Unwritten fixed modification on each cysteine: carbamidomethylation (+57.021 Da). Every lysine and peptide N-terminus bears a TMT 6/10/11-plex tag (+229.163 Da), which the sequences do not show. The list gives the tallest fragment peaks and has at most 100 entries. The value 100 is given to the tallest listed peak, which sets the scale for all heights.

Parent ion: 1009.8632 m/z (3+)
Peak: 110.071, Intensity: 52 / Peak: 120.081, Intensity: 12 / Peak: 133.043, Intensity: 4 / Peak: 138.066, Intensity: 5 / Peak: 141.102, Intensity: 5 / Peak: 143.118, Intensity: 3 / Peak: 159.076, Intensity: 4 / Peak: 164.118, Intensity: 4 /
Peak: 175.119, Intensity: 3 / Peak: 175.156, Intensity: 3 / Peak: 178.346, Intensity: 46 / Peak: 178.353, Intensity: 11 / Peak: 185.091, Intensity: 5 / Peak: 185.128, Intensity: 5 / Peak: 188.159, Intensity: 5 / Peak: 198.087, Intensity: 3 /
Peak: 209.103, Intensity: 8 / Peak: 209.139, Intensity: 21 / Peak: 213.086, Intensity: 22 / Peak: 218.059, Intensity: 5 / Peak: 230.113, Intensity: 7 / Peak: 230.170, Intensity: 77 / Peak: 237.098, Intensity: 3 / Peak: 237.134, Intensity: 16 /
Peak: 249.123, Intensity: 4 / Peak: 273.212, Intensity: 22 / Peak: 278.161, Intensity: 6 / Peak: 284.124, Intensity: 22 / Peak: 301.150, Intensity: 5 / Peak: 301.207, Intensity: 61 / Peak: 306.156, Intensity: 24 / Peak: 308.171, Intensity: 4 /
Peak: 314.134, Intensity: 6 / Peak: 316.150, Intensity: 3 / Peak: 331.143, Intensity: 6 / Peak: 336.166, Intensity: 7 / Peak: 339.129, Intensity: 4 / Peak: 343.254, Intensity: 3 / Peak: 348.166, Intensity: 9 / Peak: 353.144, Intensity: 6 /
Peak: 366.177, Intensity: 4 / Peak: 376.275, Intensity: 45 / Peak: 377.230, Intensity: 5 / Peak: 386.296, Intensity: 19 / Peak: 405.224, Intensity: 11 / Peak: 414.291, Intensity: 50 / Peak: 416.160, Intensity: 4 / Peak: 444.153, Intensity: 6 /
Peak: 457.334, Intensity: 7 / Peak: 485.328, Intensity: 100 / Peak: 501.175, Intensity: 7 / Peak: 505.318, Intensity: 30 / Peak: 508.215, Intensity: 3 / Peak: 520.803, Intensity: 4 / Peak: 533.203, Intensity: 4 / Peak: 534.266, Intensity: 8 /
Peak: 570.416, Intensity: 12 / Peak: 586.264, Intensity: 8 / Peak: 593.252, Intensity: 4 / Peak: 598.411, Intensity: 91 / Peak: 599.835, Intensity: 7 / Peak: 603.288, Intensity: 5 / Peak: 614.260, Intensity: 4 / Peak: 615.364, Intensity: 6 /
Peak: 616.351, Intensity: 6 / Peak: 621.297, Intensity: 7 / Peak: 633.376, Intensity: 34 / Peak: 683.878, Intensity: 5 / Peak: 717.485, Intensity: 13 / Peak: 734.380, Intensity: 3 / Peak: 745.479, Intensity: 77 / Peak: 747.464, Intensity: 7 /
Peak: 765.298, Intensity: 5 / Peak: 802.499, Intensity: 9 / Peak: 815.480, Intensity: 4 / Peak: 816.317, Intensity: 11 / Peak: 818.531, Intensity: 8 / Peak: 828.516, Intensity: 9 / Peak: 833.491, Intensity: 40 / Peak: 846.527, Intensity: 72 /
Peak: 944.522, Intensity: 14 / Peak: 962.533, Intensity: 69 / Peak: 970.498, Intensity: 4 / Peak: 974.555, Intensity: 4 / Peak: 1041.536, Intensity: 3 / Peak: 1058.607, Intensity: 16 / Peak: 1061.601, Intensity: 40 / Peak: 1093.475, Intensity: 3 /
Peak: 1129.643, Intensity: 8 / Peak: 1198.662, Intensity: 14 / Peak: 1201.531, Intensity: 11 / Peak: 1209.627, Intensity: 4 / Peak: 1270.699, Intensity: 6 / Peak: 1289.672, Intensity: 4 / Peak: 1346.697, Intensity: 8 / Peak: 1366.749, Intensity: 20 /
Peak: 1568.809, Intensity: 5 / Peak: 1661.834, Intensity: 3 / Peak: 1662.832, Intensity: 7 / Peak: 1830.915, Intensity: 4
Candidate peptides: {"AIALFTPDACGLSDPAHVESLQEK": 0.99}
Chemical formula: C128[13C]8H217N31[15N]2O42S
Monoisotopic mass: 3026.5789 Da
Mass error: -3.7 ppm
Matched intensity: 83%
Backbone bonds with an ion: 19 of 23
Neutral mass: 3026.568 Da
Order taken from the database: P7-D8, S13-D14, P15-A16, S20-L21
Ion assignments: [(485.328, "b(3)"), (598.411, "b(4)"), (745.479, "b(5)"), (230.170, "tag ion"), (846.527, "b(6)"), (962.533, "y(6)"), (301.207, "b(1)"), (110.071, "imm. H"), (414.291, "b(2)"), (376.275, "y(1)"), (833.491, "y(5)"), (1061.601, "y(7)"), (633.376, "y(3)"), (505.318, "y(2)"), (306.156, "internal PAH"), (213.086, "internal PD"), (284.124, "internal PDA"), (273.212, "a(1)"), (209.139, "internal HV-CO"), (1366.749, "y(10)"), (386.296, "a(2)"), (237.134, "internal HV"), (1058.607, "b(8)"), (944.522, "y(6)-H2O"), (1198.662, "y(8)"), (717.485, "a(5)"), (120.081, "imm. F"), (570.416, "a(4)"), (405.224, "internal PAHV"), (828.516, "b(6)-H2O"), (348.166, "internal HVE-H2O"), (209.103, "internal AH"), (1346.697, "b(11)"), (818.531, "a(6)"), (534.266, "internal PAHVE"), (1129.643, "b(9)"), (621.297, "internal PAHVES"), (599.835, "y(8)^2+"), (457.334, "a(3)"), (501.175, "internal PDACG"), (616.351, "y(3)-NH3"), (615.364, "y(3)-H2O"), (331.143, "internal CGL"), (444.153, "internal PDAC"), (314.134, "internal TPD"), (185.128, "internal IA"), (218.059, "internal CG"), (683.878, "y(10)^2+"), (1568.809, "y(12)"), (185.091, "internal PD-CO"), (366.177, "internal HVE"), (308.171, "internal AHV"), (133.043, "imm. C(cam)"), (614.260, "internal PDACGL"), (815.480, "y(5)-H2O"), (1289.672, "b(10)"), (249.123, "internal FT"), (1661.834, "b(14)"), (316.150, "internal LSD")]

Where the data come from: The study's record names Homo sapiens and Mus musculus. The sample: material: patient-derived xenograft tumor; clinical group: ER-positive breast cancer; fraction: 05. Peptides were generated by digestion with trypsin. Fragmentation: HCD; instrument: LTQ Orbitrap.